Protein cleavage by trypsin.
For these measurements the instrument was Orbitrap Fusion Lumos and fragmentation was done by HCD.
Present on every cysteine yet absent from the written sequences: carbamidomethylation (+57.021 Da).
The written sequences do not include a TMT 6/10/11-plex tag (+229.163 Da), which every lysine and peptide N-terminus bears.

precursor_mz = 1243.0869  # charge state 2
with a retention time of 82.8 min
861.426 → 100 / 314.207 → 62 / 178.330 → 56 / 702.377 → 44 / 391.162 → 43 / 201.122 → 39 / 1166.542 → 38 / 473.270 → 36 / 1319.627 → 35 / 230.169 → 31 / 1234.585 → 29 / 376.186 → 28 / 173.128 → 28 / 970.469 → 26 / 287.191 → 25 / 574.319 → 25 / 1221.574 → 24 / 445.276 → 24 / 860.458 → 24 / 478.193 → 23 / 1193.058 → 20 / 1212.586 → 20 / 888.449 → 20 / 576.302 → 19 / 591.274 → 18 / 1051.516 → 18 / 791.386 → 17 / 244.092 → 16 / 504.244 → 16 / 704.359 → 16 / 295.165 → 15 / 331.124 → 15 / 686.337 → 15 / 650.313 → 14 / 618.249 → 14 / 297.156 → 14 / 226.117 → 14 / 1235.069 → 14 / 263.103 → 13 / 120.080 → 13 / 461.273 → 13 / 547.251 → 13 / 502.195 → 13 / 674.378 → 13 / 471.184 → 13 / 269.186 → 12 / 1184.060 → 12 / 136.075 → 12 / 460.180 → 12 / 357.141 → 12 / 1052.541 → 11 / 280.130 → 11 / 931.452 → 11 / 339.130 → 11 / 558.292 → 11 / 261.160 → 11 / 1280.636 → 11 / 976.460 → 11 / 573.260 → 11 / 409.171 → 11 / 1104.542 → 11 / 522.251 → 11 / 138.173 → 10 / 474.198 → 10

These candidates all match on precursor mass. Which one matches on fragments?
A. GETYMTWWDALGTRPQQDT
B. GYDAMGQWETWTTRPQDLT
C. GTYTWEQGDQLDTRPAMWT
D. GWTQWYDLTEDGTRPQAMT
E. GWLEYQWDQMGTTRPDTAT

Chosen: D (GWTQWYDLTEDGTRPQAMT). Compare the matched b and y ions: 1 for A, 1 for B, 1 for C, 11 for D and 2 for E.

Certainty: 99%
Ion assignments: y8 = 861.426, b4 = 702.377, b7 = 1166.542, b2 = 473.270, y12 = 1319.627, cleaved tag = 230.169, precursor-NH3^2+ = 1234.585, b1 = 287.191, b3 = 574.319, a2 = 445.276, a5 = 860.458, b5 = 888.449, b6 = 1051.516, y6-NH3 = 686.337, internal PQA = 297.156, y5 = 547.251, a4 = 674.378, imm(Y) = 136.075, y9 = 976.460